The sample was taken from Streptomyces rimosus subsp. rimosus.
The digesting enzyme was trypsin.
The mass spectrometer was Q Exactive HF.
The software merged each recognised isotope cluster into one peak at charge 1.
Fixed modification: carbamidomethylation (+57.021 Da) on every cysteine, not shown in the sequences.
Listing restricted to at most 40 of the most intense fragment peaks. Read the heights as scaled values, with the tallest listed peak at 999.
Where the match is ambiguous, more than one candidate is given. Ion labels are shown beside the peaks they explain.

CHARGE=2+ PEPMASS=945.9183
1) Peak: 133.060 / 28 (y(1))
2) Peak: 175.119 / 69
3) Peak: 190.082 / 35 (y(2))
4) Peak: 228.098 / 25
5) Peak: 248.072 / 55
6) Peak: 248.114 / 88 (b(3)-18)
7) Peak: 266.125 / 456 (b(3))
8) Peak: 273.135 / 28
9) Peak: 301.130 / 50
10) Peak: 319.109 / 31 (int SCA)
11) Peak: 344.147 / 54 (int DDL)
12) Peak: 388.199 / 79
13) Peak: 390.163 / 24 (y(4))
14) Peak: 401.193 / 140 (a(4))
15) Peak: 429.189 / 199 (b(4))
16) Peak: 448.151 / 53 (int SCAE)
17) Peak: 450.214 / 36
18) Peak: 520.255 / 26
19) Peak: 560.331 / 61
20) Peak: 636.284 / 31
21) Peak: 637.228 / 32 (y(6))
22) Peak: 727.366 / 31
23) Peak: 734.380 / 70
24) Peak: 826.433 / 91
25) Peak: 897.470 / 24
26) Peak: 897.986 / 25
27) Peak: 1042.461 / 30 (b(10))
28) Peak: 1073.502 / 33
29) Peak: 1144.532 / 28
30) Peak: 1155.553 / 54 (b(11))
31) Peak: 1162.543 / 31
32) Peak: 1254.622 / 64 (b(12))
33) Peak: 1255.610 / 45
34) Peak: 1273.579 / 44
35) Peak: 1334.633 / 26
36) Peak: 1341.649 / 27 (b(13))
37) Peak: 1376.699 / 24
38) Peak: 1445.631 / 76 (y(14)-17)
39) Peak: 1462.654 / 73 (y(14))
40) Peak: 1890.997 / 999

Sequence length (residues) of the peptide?
18 residues in total.

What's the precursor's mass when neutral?
Evaluating 2 × (m/z − 1.00728) gives 1889.822 Da.

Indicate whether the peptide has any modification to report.
No reportable modification.

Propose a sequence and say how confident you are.
GAHYPASKDDLVSCAEGN [0.99]